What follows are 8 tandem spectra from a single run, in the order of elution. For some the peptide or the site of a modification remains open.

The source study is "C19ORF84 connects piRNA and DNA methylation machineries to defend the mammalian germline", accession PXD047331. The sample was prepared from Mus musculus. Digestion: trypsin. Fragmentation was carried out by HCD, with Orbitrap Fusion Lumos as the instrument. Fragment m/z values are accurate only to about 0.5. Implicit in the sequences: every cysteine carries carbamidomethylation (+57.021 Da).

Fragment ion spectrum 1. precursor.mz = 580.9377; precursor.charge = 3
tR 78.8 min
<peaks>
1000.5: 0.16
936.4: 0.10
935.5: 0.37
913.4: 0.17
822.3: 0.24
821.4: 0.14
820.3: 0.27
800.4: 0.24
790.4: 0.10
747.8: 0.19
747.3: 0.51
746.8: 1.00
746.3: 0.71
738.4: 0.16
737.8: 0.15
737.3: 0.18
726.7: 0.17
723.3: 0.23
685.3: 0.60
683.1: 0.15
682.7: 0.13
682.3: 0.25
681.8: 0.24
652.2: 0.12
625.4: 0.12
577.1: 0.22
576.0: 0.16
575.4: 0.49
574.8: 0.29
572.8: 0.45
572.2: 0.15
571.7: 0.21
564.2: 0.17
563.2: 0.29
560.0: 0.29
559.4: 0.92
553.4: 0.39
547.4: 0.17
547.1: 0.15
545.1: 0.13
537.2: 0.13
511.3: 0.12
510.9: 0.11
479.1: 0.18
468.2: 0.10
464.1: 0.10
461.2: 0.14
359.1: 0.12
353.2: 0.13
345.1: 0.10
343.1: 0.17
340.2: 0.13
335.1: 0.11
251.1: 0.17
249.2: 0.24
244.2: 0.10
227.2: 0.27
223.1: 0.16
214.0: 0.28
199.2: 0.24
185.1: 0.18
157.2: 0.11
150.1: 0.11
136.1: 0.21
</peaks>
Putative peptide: TM(ox)ENVESLDKLECR selected as M+1
Estimated confidence: 99%
Lower-ranked matches: none in contention
Assignments: 746.8 y12^2, 575.4 y9^2, 574.8 p-H2O^3, 820.3 y6, 249.2 b2, 681.8 y11^2, 577.1 y4, 547.1 y13^3, 821.4 y6 isotope, 335.1 y2, 510.9 y8^2, 464.1 y3

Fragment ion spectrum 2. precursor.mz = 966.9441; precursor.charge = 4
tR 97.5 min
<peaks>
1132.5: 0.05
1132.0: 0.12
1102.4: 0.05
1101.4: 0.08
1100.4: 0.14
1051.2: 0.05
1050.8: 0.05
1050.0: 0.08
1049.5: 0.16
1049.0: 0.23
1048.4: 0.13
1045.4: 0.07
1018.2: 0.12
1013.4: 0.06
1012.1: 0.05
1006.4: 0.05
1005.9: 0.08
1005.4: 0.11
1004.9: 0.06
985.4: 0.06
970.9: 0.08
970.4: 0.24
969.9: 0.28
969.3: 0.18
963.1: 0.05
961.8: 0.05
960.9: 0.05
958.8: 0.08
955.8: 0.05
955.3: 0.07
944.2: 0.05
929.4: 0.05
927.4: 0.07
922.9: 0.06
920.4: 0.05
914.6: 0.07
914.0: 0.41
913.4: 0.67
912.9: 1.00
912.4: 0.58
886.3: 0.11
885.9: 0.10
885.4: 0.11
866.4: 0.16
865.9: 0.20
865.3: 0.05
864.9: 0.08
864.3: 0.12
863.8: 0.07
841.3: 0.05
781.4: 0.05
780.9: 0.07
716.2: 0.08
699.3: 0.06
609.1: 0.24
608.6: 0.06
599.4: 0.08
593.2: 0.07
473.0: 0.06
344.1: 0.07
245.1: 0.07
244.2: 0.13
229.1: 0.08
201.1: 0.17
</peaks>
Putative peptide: DLDENEVERPEEENASANPPSGIEEEAAEN(deam)GVAKPK
Estimated confidence: 85%
Lower-ranked matches: anything else - 15%
Assignments: 912.9 y18^2, 969.9 y19^2, 609.1 y18^3, 1049.0 y21^2, 201.1 a2, 1100.4 b9, 244.2 y2, 885.4 b15^2, 1005.4 y20^2, 1101.4 b9 isotope, 716.2 b6, 229.1 b2, 344.1 b3, 927.4 b8-NH3, 473.0 b4, 985.4 y10

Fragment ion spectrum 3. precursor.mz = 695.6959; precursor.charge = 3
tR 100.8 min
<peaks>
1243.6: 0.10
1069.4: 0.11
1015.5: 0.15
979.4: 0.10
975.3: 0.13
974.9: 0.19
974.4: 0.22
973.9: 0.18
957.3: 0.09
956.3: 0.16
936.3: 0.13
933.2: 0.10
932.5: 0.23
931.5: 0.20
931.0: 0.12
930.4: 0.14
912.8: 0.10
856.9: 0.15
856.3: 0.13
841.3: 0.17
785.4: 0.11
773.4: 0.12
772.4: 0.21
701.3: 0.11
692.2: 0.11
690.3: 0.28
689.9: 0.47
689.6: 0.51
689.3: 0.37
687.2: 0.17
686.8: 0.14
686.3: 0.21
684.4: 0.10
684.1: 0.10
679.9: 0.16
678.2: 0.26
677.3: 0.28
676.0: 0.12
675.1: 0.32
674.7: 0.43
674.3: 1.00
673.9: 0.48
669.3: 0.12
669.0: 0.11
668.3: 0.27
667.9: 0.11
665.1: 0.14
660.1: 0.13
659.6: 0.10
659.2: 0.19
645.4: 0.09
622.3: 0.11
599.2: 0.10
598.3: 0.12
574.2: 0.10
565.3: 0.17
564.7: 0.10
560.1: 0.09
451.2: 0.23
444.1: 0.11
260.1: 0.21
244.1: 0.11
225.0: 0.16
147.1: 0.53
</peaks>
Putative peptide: HSNLM(ox)LEDLDKAQEAILK selected as M+1
Estimated confidence: 99%
Lower-ranked matches: none in contention
Assignments: 147.1 y1, 689.6 p-H2O^3, 974.4 y17^2, 772.4 y7, 260.1 y2, 841.3 b7, 956.3 b8, 225.0 b2, 856.9 b15^2, 1015.5 y9, 930.4 y16^2, 686.8 y12^2, 773.4 y7 isotope, 692.2 b12^2, 444.1 y4, 1069.4 b9, 622.3 y11^2, 701.3 y6, 684.4 y6-NH3 or a6, 564.7 y10^2, 1243.6 y11, 912.8 b16^2, 957.3 b8 isotope

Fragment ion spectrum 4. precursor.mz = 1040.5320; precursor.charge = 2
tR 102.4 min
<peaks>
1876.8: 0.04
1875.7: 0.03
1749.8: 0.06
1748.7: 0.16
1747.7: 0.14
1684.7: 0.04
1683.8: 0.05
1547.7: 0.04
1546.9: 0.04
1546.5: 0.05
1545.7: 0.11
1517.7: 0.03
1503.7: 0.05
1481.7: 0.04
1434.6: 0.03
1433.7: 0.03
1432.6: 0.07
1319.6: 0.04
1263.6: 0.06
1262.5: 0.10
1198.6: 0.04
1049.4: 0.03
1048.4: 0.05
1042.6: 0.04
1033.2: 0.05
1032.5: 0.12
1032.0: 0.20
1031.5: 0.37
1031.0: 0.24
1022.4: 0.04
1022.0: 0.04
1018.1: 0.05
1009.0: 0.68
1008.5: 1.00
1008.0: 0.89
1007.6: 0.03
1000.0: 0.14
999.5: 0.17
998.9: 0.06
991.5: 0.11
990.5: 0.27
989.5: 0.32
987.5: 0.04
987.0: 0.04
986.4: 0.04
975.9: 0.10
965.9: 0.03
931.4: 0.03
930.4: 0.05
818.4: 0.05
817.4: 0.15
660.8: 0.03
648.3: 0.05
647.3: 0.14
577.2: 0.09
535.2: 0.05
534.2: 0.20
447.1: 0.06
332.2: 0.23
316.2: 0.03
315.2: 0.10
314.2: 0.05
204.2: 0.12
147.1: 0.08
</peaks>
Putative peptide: EFSGRPQM(ox)VTLGLLSDQGK selected as M+1
Estimated confidence: 75%
Lower-ranked matches: EFSGRP(ox)QMVTLGLLSDQGK selected as M+1 - 20%
The site of the modification is ambiguous.
Assignments for the leading candidate: 1031.0 p-H2O^2, 332.2 y3, 534.2 y5, 1748.7 b16 isotope, 817.4 y8, 1747.7 b16, 647.3 y6, 204.2 y2, 1545.7 b14, 1262.5 b11, 315.2 y3-NH3, 975.9 y18^2, 577.2 b5, 147.1 y1, 1432.6 b13, 447.1 y4, 1263.6 b11 isotope, 818.4 y8 isotope, 314.2 y3-H2O, 1048.4 b9, 535.2 y5 isotope, 930.4 y9, 1546.5 b14 isotope, 648.3 y6 isotope, 1319.6 b12, 1433.7 b13 isotope, 1049.4 b9 isotope, 1517.7 a14

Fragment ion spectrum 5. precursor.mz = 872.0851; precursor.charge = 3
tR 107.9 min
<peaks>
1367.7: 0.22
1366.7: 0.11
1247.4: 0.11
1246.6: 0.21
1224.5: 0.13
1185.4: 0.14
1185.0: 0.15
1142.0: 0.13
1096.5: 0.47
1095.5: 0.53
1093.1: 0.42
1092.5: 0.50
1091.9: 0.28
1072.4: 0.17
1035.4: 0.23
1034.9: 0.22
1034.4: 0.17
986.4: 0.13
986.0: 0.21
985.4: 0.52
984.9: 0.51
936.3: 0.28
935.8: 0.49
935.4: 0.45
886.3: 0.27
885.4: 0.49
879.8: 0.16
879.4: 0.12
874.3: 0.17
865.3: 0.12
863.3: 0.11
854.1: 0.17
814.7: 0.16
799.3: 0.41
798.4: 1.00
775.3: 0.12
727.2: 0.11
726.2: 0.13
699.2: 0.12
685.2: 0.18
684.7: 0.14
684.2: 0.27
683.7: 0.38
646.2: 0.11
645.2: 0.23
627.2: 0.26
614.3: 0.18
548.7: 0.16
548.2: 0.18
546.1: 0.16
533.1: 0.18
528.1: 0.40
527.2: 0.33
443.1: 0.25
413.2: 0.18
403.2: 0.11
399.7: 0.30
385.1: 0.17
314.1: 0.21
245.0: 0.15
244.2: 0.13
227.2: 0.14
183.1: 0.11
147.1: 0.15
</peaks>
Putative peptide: EDSVDVVLEDCKEPLSPSSPPTGR selected as M+1
Estimated confidence: 99%
Lower-ranked matches: none in contention
Assignments: 798.4 y8, 1095.5 y11, 985.4 y18^2, 935.8 y17^2, 885.4 y9, 799.3 y8 isotope, 528.1 b5-H2O, 527.2 y5, 399.7 y8^2, 1091.9 y20^2, 886.3 y9 isotope, 627.2 b6-H2O, 645.2 b6, 1035.4 b19-NH3^2 or b19-H2O^2, 314.1 b3-H2O, 614.3 y6, 548.2 y11^2, 413.2 b4-H2O or y4-NH3, 1034.4 y19^2, 814.7 y15^2, 546.1 b5, 245.0 b2, 1185.0 y22^2, 726.2 b7-H2O, 1142.0 y21^2, 1224.5 y12, 879.4 y16^2, 646.2 b6 isotope, 403.2 a4

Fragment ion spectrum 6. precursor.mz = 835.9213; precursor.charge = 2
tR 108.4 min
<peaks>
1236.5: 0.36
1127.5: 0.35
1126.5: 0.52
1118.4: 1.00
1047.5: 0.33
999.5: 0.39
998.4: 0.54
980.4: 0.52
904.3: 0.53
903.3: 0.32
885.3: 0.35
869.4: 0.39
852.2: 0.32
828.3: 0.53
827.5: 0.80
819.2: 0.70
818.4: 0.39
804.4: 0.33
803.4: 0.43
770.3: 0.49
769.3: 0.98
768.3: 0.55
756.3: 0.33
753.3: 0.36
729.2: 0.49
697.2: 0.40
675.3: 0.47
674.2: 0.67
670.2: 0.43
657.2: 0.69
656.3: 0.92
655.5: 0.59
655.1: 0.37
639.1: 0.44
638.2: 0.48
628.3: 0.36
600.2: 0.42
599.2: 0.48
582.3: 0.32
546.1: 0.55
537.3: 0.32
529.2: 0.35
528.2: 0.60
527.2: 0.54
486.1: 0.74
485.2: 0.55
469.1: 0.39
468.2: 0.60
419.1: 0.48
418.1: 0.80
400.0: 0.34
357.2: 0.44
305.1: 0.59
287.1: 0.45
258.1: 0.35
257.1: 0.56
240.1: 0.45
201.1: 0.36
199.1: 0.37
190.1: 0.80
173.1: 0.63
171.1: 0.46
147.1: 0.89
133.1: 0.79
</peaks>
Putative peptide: VAIDQQLTQQQLN(deam)GN
Estimated confidence: 98%
Lower-ranked matches: none in contention
Assignments: 656.3 y6-H2O, 418.1 y4, 190.1 y2, 133.1 y1, 674.2 y6, 528.2 y5-H2O, 655.5 b6, 305.1 y3, 546.1 y5, 768.3 b7, 527.2 b5, 171.1 b2, 869.4 b8, 903.3 y8

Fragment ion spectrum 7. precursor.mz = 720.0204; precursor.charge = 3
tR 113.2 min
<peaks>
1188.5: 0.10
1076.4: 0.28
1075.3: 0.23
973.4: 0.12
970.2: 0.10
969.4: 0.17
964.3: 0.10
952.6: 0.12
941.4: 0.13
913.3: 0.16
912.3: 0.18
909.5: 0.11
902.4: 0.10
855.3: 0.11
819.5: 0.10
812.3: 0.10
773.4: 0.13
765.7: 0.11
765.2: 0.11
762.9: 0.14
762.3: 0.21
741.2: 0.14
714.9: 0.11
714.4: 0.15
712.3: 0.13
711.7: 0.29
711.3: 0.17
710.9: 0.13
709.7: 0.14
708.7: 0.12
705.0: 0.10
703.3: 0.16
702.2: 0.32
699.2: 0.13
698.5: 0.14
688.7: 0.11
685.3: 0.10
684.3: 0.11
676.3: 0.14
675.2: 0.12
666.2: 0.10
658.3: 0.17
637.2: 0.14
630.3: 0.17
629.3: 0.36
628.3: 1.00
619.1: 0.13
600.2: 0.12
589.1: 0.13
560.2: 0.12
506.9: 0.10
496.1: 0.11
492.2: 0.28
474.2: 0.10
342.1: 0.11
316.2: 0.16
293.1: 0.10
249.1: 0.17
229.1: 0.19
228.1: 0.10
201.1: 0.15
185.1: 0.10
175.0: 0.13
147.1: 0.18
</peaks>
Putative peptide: DGHLLM(ox)DGGYINNLPADVAR selected as M+1
Estimated confidence: 90%
Lower-ranked matches: none in contention
Assignments: 628.3 y6, 629.3 y6 isotope, 1075.3 b10, 912.3 b9, 969.4 y9, 741.2 y7, 175.0 y1, 708.7 b13^2, 855.3 b8 or y8, 342.1 b6^2, 765.2 b14^2, 1188.5 b11, 228.1 y2-H2O

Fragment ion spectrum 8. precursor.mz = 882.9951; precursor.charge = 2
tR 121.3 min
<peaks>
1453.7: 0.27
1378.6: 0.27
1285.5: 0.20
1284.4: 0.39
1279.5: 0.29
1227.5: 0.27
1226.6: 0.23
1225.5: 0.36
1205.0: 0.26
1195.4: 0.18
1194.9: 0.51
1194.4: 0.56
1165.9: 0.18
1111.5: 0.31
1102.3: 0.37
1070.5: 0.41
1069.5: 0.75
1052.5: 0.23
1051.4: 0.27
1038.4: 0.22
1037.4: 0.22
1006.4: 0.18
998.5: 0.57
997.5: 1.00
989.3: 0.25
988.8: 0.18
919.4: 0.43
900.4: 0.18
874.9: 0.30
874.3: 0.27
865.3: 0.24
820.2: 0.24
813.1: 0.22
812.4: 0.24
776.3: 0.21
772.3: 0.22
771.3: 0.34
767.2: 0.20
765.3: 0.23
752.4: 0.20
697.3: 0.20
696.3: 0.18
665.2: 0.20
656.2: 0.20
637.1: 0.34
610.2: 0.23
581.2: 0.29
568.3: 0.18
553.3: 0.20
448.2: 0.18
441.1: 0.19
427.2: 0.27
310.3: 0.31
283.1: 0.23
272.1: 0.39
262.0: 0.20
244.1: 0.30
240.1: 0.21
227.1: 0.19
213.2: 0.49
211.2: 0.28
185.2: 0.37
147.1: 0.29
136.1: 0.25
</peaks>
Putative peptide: VLVDINNPEPLIQ(deam)TAK
Estimated confidence: 95%
Lower-ranked matches: none in contention
Assignments: 997.5 y9, 998.5 y9 isotope, 213.2 b2, 185.2 a2, 1225.5 y11, 771.3 y7, 1111.5 y10, 147.1 y1, 1453.7 y13, 427.2 b4, 865.3 b8, 1226.6 y11 isotope, 772.3 y7 isotope, 900.4 y8, 448.2 y4